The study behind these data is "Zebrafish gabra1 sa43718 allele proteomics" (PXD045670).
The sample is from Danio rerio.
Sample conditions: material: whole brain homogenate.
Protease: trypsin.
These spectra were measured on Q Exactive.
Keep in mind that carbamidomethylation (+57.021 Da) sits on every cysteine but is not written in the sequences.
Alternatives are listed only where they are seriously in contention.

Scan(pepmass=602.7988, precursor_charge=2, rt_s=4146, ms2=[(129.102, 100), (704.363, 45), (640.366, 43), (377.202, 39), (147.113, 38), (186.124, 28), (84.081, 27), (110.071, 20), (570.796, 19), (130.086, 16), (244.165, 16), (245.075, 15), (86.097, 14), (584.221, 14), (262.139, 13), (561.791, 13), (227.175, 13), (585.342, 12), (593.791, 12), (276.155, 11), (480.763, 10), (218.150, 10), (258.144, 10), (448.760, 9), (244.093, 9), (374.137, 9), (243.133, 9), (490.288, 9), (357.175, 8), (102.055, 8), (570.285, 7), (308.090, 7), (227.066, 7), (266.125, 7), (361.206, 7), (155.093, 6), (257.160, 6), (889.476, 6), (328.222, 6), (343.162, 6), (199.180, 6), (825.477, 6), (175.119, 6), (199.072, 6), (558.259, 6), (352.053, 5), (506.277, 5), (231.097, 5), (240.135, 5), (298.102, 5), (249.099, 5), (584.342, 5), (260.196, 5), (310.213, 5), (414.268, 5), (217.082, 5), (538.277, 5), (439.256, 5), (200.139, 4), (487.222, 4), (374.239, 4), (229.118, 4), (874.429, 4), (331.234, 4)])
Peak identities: 84.081: imm. K-NH3, 86.097: imm. L/I, 102.055: a1, 129.102: y1-H2O, 130.086: y1-NH3, 147.113: y1, 200.139: y2-H2O, 217.082: a2, 218.150: y2, 227.066: b2-H2O, 244.093: int. DAG, 245.075: b2, 257.160: int. AGK, 298.102: b3-H2O, 331.234: y3, 374.137: int. PEM(ox), 414.268: y4-CH4SO, 448.760: y9-CH4SO++, 480.763: y9++, 487.222: int. PEM(ox)L, 506.277: y10-CH4SO++, 538.277: y10++, 558.259: int. PEM(ox)LA, 570.796: p-CH4SO++, 593.791: p-H2O++, 640.366: y6-CH4SO, 704.363: y6, 825.477: y8-CH4SO, 889.476: y8
Possible identities:
1) EDAGKPEM(ox)LAK [0.99]
Elemental formula: C50H85N13O19S; Calculated mass: 1203.5805 Da; Explained intensity: 58%; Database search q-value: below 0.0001; Source protein: Heterogeneous nuclear ribonucleoprotein A0,-like (hnrnpa0l, Q7ZU48); Location: 85-95; Precursor neutral mass: 1203.583 Da; Residues whose order the peaks leave open: G4-K5, P6-M8